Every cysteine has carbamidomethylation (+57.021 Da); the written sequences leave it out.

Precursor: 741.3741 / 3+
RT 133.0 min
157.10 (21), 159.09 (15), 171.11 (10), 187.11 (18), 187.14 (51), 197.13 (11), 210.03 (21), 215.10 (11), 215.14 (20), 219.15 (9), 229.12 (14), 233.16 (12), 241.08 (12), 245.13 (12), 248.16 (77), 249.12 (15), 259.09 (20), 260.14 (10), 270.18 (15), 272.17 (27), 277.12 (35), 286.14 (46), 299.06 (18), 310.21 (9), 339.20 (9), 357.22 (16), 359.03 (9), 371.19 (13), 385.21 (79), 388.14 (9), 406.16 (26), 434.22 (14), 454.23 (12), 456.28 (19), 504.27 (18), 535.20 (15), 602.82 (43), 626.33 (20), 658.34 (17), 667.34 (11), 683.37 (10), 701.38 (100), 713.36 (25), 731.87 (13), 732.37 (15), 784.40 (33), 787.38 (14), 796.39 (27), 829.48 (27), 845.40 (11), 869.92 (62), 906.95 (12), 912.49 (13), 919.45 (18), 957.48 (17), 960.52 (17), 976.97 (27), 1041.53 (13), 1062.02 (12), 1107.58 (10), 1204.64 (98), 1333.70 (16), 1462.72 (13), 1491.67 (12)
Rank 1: VGLDVFEEEPFMKPGLADTK
Estimated probability: 0.99
Other contenders: nothing close
Elemental formula: C101H156N22O32S; Monoisotopic mass: 2221.0977 Da; Mass error: +1.3 ppm; Explained intensity: 71%; Order taken from the database: P14-L16, A17-D18, T19-K20
Assigned peaks:
248.16: y2 +TK
434.22: y4 +AD
701.38: y7 +PGL
829.48: y8 +K
960.52: y9 +M
1107.58: y10 +F
1204.64: y11 +P
602.82: y11++
667.34: y12++ +E
1462.72: y13 +E
731.87: y13++
796.39: y14++ +E
869.92: y15++ +F
919.45: y16++ +V
976.97: y17++ +D
1062.02: y19++ +GL
157.10: b2 +VG
270.18: b3 +L
385.21: b4 +D
683.37: y7-H2O
658.34: y12-H2O++
787.38: y14-H2O++
357.22: a4
171.11: int. GL
187.11: int. DV-CO
215.10: int. DV
229.12: int. LD
241.08: int. EE-H2O
245.13: int. PF
249.12: int. FE-CO
259.09: int. EE
260.14: int. MK
277.12: int. FE
286.14: int. GLD
339.20: int. PGLA
388.14: int. EEE
406.16: int. FEE
454.23: int. PGLAD
535.20: int. FEEE
732.37: y13++ isotope

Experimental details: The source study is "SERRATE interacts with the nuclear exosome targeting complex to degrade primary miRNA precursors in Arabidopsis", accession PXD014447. The sample analysed here came from Arabidopsis thaliana. Proteolysis: trypsin. Which instrument? Q Exactive.